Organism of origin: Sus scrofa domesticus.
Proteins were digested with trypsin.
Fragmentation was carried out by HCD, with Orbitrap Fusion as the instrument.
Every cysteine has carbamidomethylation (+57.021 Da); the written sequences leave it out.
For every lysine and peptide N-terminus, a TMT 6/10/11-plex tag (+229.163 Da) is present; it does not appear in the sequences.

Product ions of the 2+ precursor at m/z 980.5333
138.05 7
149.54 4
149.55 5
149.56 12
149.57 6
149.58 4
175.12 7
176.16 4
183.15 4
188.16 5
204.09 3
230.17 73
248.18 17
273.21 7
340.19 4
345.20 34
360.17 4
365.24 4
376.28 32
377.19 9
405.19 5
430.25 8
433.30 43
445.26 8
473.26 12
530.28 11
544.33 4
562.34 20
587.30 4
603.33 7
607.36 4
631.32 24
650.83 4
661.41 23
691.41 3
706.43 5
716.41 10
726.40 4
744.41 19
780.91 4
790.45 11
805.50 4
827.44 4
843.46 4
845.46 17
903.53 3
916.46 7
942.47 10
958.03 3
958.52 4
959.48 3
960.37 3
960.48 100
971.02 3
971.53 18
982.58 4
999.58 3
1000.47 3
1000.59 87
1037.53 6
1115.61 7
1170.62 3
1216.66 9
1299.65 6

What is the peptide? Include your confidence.
DQGTLTDPLEVEGK (0.99)

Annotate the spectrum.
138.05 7 ?
149.54 4 ?
149.55 5 ?
149.56 12 ?
149.57 6 ?
149.58 4 ?
175.12 7 ?
176.16 4 ?
183.15 4 ?
188.16 5 ?
204.09 3 ?
230.17 73 whole tag
248.18 17 ?
273.21 7 ?
340.19 4 int. PLE
345.20 34 b1
360.17 4 ?
365.24 4 ?
376.28 32 y1
377.19 9 ?
405.19 5 ?
430.25 8 ?
433.30 43 y2
445.26 8 a2
473.26 12 b2
530.28 11 b3
544.33 4 y3-H2O
562.34 20 y3
587.30 4 ?
603.33 7 a4
607.36 4 ?
631.32 24 b4
650.83 4 ?
661.41 23 y4
691.41 3 ?
706.43 5 ?
716.41 10 a5
726.40 4 b5-H2O
744.41 19 b5
780.91 4 ?
790.45 11 y5
805.50 4 ?
827.44 4 b6-H2O
843.46 4 ?
845.46 17 b6
903.53 3 y6
916.46 7 ?
942.47 10 b7-H2O
958.03 3 ?
958.52 4 ?
959.48 3 ?
960.37 3 ?
960.48 100 b7
971.02 3 ?
971.53 18 prec-H2O^2+
982.58 4 y7-H2O
999.58 3 ?
1000.47 3 ?
1000.59 87 y7
1037.53 6 ?
1115.61 7 y8
1170.62 3 b9
1216.66 9 y9
1299.65 6 b10

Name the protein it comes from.
Muscular LMNA interacting protein (MLIP, I3LDI0), residues 105 to 118; the same sequence is also encoded elsewhere (other genes: 5).